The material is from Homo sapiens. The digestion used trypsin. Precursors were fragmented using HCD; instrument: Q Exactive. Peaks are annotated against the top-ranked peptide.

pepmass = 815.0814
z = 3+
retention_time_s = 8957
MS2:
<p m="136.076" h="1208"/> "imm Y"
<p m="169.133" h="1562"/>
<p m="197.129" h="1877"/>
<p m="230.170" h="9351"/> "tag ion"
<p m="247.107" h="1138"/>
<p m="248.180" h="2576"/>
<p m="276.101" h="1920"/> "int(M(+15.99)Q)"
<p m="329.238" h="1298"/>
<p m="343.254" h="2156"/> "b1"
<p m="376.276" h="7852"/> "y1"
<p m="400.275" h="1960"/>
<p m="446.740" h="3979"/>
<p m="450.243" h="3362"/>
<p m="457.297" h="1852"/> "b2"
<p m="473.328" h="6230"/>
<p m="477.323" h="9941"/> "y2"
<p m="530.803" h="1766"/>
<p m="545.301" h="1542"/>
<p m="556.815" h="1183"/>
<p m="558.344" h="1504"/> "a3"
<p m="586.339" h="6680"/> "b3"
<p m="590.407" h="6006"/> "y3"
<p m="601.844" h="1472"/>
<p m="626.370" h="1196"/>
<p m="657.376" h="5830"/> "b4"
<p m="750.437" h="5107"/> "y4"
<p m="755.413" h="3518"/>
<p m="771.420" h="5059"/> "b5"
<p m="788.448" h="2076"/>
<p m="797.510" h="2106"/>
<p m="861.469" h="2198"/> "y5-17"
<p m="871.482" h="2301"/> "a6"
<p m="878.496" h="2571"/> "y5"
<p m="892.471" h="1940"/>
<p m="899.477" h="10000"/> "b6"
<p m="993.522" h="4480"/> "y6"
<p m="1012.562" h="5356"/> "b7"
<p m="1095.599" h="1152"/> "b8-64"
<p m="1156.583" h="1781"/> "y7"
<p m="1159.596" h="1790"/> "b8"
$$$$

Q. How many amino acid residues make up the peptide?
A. 16 residues in total.

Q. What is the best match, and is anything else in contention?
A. (+229.16)-INEANQLM(+15.99)QYDQC(+57.02)LTK(+229.16)
Chance of being right: 0.99

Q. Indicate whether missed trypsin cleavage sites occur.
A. None present.

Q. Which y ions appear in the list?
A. y1, y2, y3, y4, y5, y6 and y7.